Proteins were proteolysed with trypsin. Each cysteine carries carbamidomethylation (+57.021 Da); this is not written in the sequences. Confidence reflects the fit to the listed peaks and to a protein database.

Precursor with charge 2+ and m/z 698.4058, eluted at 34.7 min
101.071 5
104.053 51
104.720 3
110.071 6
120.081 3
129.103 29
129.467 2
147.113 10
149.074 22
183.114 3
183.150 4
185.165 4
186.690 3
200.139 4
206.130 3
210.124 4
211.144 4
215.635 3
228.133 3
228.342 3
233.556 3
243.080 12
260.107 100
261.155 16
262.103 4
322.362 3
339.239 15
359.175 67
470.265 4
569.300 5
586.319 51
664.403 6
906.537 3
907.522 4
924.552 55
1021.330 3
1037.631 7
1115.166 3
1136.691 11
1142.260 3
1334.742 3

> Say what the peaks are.
y1: 147.113
y2: 261.155
y5: 586.319
y8: 924.552
y9: 1037.631
b2: 260.107
b3: 359.175
y1-H2O: 129.103
y8-H2O: 906.537
y8-NH3: 907.522
b2-NH3: 243.080
int IP-CO: 183.150
int QV-CO: 200.139
int IP: 211.144
int QV: 228.133
int PLK: 339.239
int PLKPLD: 664.403
immonium Q: 101.071
immonium M: 104.053

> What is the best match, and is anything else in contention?
- MQVIPLKPLDNK, probability 0.99